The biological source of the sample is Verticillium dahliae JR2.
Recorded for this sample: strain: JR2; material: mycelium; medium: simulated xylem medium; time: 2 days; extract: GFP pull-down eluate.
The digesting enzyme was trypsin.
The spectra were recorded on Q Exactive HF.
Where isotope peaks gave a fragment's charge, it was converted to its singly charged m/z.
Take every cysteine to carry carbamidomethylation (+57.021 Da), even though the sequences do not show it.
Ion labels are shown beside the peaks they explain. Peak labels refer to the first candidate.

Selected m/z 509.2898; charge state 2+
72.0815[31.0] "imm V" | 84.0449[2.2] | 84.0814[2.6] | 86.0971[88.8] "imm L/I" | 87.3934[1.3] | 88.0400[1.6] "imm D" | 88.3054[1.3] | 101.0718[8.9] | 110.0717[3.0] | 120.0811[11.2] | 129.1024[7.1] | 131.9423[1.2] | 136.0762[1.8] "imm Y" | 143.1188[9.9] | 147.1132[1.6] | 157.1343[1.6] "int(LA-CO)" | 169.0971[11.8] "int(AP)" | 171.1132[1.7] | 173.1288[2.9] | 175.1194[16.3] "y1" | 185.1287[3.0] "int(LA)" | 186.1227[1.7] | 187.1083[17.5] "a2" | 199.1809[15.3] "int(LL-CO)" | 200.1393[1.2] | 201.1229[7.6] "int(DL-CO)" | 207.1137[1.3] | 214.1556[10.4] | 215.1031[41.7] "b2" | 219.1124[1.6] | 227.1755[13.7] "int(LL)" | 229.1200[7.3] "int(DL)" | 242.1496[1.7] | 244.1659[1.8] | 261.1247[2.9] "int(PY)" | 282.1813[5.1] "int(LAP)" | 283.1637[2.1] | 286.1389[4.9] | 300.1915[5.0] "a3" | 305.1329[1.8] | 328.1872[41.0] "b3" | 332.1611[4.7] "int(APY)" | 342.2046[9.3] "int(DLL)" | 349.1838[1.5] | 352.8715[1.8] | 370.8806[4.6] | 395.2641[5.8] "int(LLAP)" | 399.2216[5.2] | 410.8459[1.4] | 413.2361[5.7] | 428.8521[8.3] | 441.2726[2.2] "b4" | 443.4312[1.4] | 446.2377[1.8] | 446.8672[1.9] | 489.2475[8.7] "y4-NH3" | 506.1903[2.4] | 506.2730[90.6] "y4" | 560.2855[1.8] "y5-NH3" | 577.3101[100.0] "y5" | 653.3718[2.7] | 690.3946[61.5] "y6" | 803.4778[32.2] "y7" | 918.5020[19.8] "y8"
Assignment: VDLLAPYAR
Conf.: 99%
Modified residues: none
Share of listed intensity explained: 84%
Backbone bonds with an ion: 6 of 8
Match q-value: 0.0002
Taxon: Verticillium dahliae
Neutral mass: 1016.565 Da